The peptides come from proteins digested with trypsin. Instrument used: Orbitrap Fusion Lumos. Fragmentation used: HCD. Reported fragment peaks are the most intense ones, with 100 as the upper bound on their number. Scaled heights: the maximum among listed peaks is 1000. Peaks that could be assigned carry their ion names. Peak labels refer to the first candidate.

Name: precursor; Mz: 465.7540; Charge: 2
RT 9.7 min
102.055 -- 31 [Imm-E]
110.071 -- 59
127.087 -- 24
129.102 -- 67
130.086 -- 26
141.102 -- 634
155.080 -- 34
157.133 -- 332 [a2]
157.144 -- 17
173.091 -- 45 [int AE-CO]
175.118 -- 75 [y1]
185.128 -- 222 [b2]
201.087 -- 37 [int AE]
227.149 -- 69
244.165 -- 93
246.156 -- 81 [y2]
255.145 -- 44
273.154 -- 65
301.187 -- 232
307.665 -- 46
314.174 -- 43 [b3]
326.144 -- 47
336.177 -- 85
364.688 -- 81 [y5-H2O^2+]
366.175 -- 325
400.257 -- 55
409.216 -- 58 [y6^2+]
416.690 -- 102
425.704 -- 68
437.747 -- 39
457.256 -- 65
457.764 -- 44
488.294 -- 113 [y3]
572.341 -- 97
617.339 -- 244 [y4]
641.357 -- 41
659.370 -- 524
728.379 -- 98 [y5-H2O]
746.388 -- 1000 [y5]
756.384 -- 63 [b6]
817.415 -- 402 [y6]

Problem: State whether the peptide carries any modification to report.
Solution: Yes, it has a diglycine remnant of ubiquitin on K5.

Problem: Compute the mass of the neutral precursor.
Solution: The m/z less the proton mass (1.00728), all multiplied by 2, is 929.493 Da.

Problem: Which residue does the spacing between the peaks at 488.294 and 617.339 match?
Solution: Peak-to-peak difference 129.045; matches glutamate (E), residue mass 129.043.

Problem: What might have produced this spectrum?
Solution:
  LAEEK[GG]AR | confident

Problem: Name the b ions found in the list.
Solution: b2, b3 and b6.